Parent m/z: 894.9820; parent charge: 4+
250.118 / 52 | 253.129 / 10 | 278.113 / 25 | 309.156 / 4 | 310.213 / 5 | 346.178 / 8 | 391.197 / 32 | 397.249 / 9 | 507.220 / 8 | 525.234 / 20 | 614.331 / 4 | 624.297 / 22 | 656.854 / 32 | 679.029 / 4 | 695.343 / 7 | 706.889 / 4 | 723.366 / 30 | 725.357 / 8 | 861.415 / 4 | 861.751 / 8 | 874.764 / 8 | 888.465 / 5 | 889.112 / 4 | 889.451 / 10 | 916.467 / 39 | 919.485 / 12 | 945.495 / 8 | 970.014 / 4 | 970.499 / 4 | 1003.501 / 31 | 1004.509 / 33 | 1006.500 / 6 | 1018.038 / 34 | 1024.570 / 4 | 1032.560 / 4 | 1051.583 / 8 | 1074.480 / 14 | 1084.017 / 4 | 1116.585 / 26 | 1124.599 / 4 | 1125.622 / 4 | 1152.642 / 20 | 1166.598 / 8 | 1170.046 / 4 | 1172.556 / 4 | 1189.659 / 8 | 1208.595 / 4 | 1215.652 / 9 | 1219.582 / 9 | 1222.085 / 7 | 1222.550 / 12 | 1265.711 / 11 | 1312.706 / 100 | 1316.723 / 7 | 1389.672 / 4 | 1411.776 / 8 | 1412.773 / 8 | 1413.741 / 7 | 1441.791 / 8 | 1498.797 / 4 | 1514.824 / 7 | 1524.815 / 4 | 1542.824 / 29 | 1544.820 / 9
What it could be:
- NYLGAESLRPLVQTPPGGSEVVPVISPMYQLHK [90%]
Modified residues: none
Calculated monoisotopic mass: 3575.8810 Da
Precursor mass error: +5.0 ppm
Bond coverage: 12 of 32
Protein: DNA-binding protein Ikaros (IKZF1, Q13422)
Residues: 320-352
Ion assignments: a2 (250.12); b2 (278.11); internal-PPGG (309.16); internal-PLV (310.21); b3 (391.20); y17+++ (614.33); y11++ (656.85); y19+++ (679.03); b17-H2O++ (888.47); y7 (916.47); y8 (1003.50); b9 (1004.51); y19++ (1018.04); y9 (1116.59); y10 (1215.65); y11 (1312.71); y12 (1411.78); y26-H2O++ (1412.77); b13 (1441.79); a14 (1514.82); b14-H2O (1524.82); b14 (1542.82)

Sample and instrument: The sample is from Homo sapiens. Experimental condition: material: peripheral blood mononuclear cell nuclear extract; treatment: none (nuclear proteome); extract: nuclear extract, FASP digest; method: label-free, SAX fractionation; fraction: SAX pH 4. Fragment ions were generated by HCD.